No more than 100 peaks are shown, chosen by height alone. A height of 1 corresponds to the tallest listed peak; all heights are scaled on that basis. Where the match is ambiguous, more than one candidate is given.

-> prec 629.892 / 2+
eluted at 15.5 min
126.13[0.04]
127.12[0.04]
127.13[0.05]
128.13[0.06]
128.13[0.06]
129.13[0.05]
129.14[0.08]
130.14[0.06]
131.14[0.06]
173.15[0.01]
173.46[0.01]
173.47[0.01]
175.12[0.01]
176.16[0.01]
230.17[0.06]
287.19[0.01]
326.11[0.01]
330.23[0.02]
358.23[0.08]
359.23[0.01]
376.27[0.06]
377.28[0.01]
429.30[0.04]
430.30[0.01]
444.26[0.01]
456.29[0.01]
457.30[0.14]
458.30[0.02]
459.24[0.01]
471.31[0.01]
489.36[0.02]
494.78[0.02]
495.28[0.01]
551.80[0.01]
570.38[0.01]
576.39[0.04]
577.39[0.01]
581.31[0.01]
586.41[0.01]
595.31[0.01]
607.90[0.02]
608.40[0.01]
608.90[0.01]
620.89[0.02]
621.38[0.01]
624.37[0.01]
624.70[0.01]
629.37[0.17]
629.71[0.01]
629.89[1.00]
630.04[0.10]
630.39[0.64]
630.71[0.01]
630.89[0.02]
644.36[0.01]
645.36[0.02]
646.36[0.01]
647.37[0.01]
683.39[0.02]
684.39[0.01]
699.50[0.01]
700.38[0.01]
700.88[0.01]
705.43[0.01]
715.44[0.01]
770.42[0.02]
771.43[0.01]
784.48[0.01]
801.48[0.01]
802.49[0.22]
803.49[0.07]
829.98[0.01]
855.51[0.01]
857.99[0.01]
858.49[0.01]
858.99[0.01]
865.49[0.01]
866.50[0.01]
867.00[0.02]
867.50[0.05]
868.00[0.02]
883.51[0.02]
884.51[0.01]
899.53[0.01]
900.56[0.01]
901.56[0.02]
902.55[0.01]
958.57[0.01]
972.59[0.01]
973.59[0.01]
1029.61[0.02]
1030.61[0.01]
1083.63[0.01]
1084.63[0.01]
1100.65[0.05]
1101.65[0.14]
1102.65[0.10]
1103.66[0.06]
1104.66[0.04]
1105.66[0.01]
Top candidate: [+229.1629]-GAVPESIK[+229.1629] (secure, 99%)
Monoisotopic mass: 1257.7698 Da | Protein: Putative heat shock protein (CTHT_0058070, G0SCQ6)
Fragment annotation: 376.27 -> y1, 489.36 -> y2, 576.39 -> y3, 705.43 -> y4, 802.49 -> y5, 901.56 -> y6, 972.59 -> y7, 287.19 -> b1, 358.23 -> b2, 457.30 -> b3, 683.39 -> b5, 770.42 -> b6, 883.51 -> b7, 784.48 -> y5-18, 865.49 -> b7-18, 330.23 -> a2, 429.30 -> a3, 855.51 -> a7, 620.89 -> prec-18^2+, 629.89 -> prec^2+, 230.17 -> tag ion, 126.13 -> reporter ion, 127.12 -> reporter ion, 127.13 -> reporter ion, 128.13 -> reporter ion, 128.13 -> reporter ion, 129.13 -> reporter ion, 129.14 -> reporter ion, 130.14 -> reporter ion, 131.14 -> reporter ion, 359.23 -> b2 M+1, 377.28 -> y1 M+1, 430.30 -> a3 M+1, 458.30 -> b3 M+1, 577.39 -> y3 M+1, 621.38 -> prec-18^2+ M+1, 630.39 -> prec^2+ M+1, 630.89 -> prec^2+ M+2, 684.39 -> b5 M+1, 771.43 -> b6 M+1, 803.49 -> y5 M+1, 884.51 -> b7 M+1

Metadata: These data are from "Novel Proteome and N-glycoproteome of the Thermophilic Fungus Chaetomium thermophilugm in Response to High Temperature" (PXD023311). The sample comes from Thermochaetoides thermophila. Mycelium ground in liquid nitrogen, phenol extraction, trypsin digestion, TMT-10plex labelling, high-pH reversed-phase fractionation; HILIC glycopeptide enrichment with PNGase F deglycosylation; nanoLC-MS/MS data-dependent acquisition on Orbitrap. Recorded for this sample: strain: CGMCC 3.17990; material: mycelium; medium: CCM medium; time: 3 days growth; temperature: 30, 50 and 55 °C mixed in one TMT set; fraction: 3. Digestion of the proteins employed trypsin. The spectra come from Q Exactive Plus, and fragmentation was by HCD.